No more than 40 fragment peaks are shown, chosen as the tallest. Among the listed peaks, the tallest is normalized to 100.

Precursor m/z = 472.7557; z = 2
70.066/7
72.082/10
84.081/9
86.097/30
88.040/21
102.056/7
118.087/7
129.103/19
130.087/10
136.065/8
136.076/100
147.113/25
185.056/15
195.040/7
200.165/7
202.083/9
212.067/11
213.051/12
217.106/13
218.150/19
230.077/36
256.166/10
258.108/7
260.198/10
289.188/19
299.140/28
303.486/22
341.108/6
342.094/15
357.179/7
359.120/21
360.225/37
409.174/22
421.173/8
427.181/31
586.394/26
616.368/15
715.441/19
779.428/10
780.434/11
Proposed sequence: DNEIIAAAK (firm)
Modifications: none | Chemical formula: C40H69N11O15 | Monoisotopic mass: 943.4975 Da | Precursor error: -0.6 ppm | Intensity explained: 52% | Protein: Vinculin (Vinc, O46037) | Position in protein: 810-818 | Precursor neutral mass: 943.497 Da
Peak annotations: y4+ (360.225) | b2+ (230.077) | immonium L/I (86.097) | y6+ (586.394) | y1+ (147.113) | a1+ (88.040) | b3+ (359.120) | y1-H2O+ (129.103) | y7+ (715.441) | y3+ (289.188) | y2+ (218.150) | b3-NH3+ (342.094) | b2-NH3+ (213.051) | b2-H2O+ (212.067) | internal IAA (256.166) | y1-NH3+ (130.087) | immonium K-NH3 (84.081) | a2+ (202.083) | immonium E (102.056) | internal NEI (357.179) | b3-H2O+ (341.108)

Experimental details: Source organism: Drosophila melanogaster. The study examines how synthetic foldamers that mimic double-stranded DNA affect the chromatin-bound proteome, with a focus on interference with the origin recognition complex. Drosophila cells were grown with 10 µM foldamer or without foldamer for 48 h, then separated into subcellular fractions for proteomic comparison. Sample conditions: material: cultured cells; medium: Schneider's Drosophila medium; time: 48 h. The digestion used trypsin. Acquisition: HCD on Q Exactive HF.